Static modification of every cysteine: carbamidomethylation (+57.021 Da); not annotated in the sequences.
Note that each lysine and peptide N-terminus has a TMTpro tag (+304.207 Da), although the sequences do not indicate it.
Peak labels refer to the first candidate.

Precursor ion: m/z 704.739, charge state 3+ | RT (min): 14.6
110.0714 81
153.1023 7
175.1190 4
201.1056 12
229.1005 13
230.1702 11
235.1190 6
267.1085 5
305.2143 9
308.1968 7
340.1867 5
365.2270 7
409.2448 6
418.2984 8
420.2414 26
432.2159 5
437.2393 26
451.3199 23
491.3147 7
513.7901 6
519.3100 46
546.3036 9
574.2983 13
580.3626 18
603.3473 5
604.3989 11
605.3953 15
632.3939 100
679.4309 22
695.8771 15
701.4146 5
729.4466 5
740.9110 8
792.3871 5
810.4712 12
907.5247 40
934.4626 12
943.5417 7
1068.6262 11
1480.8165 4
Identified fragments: y1 (451.32), y2 (580.36), y3 (679.43), y4 (810.47), y5 (907.52), y10 (1480.82), y10²⁺ (740.91), b1 (420.24), b2 (519.31), b3 (632.39), b4 (729.45), b7 (1068.63), b8²⁺ (603.35), y6-H2O²⁺ (513.79), a2 (491.31), a3 (604.40), int PM-CO (201.11), int PM (229.10), int HP (235.12), int EH (267.11), int IPP (308.20), int PLE (340.19), int PPLE (437.24), int PPLEH (574.30), Imm-H (110.07), intact tag (305.21)
First choice: DVIPPLEHPMVEK, very high, 99%
Chemical formula: C84[13C]14H160N18[15N]4O26S
Share of listed intensity explained: 82%
Bonds covered: 10 of 12
Taxon: Mus musculus
Order not shown by the fragments: P5-E7

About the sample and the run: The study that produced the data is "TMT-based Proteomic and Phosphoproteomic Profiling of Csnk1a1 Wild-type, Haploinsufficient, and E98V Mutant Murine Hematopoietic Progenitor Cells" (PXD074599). Derived from Mus musculus. Recorded for this sample: material: hematopoietic progenitor cells; extract: total proteome; mixed genotypes: Csnk1a1 wild type, heterozygous floxed, haploinsufficient, E98V mutant; fraction: 28. The protease here was trypsin. Mass spectrometer Orbitrap Exploris 480, fragmentation HCD.